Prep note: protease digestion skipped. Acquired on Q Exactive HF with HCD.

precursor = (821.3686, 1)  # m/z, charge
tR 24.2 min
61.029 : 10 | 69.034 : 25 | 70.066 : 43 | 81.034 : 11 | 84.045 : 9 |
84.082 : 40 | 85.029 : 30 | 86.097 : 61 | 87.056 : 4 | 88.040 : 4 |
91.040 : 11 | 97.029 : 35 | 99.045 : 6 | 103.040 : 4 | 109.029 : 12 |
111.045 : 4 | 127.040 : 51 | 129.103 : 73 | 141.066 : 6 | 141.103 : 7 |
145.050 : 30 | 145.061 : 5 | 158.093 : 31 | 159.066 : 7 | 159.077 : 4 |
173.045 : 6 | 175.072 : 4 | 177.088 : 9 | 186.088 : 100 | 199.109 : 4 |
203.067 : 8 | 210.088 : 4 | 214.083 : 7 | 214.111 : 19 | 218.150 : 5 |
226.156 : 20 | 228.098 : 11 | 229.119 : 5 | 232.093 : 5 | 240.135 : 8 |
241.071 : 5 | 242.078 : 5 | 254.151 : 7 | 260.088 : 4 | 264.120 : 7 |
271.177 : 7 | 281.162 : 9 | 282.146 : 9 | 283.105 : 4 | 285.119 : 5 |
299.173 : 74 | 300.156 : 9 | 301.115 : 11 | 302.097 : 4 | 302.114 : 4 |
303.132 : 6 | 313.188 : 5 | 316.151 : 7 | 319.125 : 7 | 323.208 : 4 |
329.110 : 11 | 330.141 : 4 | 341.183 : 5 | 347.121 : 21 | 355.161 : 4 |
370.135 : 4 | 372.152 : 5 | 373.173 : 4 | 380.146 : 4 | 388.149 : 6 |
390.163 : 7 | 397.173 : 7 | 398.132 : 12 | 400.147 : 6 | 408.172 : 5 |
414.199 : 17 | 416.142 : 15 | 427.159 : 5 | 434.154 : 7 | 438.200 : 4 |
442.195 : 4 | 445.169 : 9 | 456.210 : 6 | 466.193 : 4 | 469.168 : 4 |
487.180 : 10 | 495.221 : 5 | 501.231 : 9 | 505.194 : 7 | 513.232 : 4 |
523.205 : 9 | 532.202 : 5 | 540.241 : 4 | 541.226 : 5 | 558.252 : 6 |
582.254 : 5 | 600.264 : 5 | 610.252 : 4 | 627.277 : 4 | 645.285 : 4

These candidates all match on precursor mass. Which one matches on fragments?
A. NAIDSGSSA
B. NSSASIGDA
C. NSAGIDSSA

NAIDSGSSA, candidate A.

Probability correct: 99%
Interpreted peaks:
y(2) 177.088
y(3) 264.120
y(5) 408.172
y(6) 523.205
b(2) 186.088
b(3) 299.173
b(4) 414.199
b(5) 501.231
b(6) 558.252
b(7) 645.285
y(2)-H2O 159.077
y(4)-H2O 303.132
y(5)-H2O 390.163
y(6)-H2O 505.194
b(4)-NH3 397.173
b(6)-H2O 540.241
b(6)-NH3 541.226
b(7)-H2O 627.277
a(1) 87.056
a(2) 158.093
a(3) 271.177
internal SGS-H2O 214.083
internal SGS 232.093
internal DSG-H2O 242.078
internal DSG 260.088
internal AID 300.156
internal IDS 316.151
internal SGSS 319.125
internal DSGS 347.121
internal IDSG 373.173
immonium L/I 86.097
immonium D 88.040